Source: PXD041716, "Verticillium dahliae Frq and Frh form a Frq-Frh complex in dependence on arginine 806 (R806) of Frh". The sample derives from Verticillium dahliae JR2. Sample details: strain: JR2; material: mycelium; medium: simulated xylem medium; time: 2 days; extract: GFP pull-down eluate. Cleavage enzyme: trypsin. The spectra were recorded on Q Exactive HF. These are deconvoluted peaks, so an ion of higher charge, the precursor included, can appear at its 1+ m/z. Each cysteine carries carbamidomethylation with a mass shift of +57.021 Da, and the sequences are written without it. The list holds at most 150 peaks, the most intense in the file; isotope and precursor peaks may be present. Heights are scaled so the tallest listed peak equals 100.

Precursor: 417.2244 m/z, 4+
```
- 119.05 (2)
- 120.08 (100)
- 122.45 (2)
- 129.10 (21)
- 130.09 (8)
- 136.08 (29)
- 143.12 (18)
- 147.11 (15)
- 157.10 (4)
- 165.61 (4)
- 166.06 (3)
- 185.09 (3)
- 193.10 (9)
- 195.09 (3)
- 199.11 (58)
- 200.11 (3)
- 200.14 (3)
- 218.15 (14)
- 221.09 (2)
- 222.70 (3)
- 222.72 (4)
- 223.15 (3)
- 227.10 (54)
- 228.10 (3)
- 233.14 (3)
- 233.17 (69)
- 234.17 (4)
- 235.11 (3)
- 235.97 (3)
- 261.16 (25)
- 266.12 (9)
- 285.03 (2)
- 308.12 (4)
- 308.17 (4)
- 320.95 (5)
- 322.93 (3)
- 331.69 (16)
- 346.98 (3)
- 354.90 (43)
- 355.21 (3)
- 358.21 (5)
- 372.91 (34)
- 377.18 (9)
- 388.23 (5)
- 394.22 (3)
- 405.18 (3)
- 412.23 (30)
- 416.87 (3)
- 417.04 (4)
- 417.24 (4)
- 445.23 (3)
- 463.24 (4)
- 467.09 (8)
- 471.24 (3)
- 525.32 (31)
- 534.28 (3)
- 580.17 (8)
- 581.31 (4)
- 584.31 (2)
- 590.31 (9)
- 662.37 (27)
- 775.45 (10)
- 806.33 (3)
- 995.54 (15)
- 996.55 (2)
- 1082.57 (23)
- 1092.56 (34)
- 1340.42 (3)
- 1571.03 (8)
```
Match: FLPEPSGYLHIGHAK
ID confidence: high
Other possibilities: none
Modified residues: none
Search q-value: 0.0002
Observed mass: 1664.868 Da
Annotated peaks:
m/z 120.08: imm(F)
m/z 129.10: y1-H2O
m/z 130.09: y1-NH3
m/z 136.08: imm(Y)
m/z 147.11: y1
m/z 157.10: int(PS-CO)
m/z 185.09: int(PS)
m/z 193.10: int(GY-CO)
m/z 195.09: int(GH)
m/z 199.11: int(PE-CO)
m/z 200.11: int(PE-CO) isotope
m/z 200.14: y2-H2O
m/z 218.15: y2
m/z 221.09: int(GY)
m/z 227.10: int(PE)
m/z 228.10: int(PE) isotope
m/z 233.17: a2
m/z 234.17: a2 isotope
m/z 261.16: b2
m/z 266.12: int(GHA)
m/z 308.12: int(SGY)
m/z 331.69: y6++
m/z 355.21: y3
m/z 358.21: b3
m/z 388.23: y7++
m/z 394.22: y4-H2O
m/z 405.18: int(PSGY)
m/z 412.23: y4
m/z 445.23: int(HIGH)
m/z 471.24: int(GYLH)
m/z 525.32: y5
m/z 581.31: y11-H2O++
m/z 584.31: b5
m/z 590.31: y11++
m/z 662.37: y6
m/z 775.45: y7
m/z 995.54: y9
m/z 996.55: y9 isotope
m/z 1082.57: y10